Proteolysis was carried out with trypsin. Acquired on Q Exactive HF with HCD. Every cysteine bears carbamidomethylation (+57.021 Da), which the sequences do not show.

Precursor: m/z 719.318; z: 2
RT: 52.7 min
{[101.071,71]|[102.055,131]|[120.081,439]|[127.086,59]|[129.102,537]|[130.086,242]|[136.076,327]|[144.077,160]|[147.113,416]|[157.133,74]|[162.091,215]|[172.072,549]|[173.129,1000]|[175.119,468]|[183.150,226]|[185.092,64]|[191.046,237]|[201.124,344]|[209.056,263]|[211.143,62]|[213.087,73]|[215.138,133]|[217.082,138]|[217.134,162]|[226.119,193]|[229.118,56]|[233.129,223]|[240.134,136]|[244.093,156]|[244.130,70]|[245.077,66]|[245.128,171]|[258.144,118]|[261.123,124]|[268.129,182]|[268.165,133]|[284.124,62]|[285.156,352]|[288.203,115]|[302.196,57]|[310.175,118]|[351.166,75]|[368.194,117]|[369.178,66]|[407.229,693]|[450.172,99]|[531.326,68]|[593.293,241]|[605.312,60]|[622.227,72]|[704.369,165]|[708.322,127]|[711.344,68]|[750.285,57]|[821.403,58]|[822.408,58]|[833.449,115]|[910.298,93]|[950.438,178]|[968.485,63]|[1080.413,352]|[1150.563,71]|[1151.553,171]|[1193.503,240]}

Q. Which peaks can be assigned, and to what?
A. 175.119 -> y1 | 450.172 -> y3 | 622.227 -> y5 | 750.285 -> y6 | 910.298 -> y7 | 1080.413 -> y9 | 1193.503 -> y10 | 245.128 -> b2 | 217.134 -> a2 | 101.071 -> imm. Q | 120.081 -> imm. F

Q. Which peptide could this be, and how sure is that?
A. FPLGLCQGDCDR [99%]

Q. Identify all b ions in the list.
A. b2.